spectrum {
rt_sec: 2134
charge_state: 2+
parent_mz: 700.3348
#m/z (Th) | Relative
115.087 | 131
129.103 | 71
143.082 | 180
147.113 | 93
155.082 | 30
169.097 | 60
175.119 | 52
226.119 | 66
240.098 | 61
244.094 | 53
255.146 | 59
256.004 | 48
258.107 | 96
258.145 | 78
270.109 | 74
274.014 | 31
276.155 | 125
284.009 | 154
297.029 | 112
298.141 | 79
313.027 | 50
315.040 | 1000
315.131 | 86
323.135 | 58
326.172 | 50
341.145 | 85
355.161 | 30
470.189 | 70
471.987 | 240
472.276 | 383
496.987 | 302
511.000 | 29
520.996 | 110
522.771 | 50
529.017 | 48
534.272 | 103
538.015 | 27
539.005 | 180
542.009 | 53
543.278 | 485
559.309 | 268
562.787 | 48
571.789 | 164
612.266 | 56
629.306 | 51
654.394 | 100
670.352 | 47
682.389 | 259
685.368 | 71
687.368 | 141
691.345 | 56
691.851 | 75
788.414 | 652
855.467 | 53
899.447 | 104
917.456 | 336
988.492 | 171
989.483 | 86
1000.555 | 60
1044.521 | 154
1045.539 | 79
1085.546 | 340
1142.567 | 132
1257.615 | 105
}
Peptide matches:
- AADGPAETQSPVEK: 0.90
PTMs: none | Elemental formula: C58H94N16O24 | Calculated mass: 1398.6627 Da | Mass error: -5.5 ppm | Backbone bonds with an ion: 11 of 13 | Precursor neutral mass: 1398.655 Da | Order not shown by the fragments: P11-V12
Peak assignments:
- y7, 788.414
- y10^2, 543.278
- y4, 472.276
- y10, 1085.546
- y8, 917.456
- y5, 559.309
- b2, 143.082
- y9, 988.492
- y11^2, 571.789
- y6, 687.368
- y11, 1142.567
- a2, 115.087
- y2, 276.155
- y8-H2O, 899.447
- y10-H2O^2, 534.272
- b3, 258.107
- y1, 147.113
- b4, 315.131
- int ADGP, 341.145
- int PAE, 298.141
- y2-H2O, 258.145
- int DGP, 270.109
- y1-H2O, 129.103
- int GPA, 226.119
- b3-H2O, 240.098
- int PA, 169.097
- b7, 612.266
- int ADG, 244.094
- y12^2, 629.306
- int PVE, 326.172
- y11-H2O^2, 562.787
- int GP, 155.082
- int GPAE, 355.161

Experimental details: Organism of origin: Homo sapiens. The fragmentation method was HCD.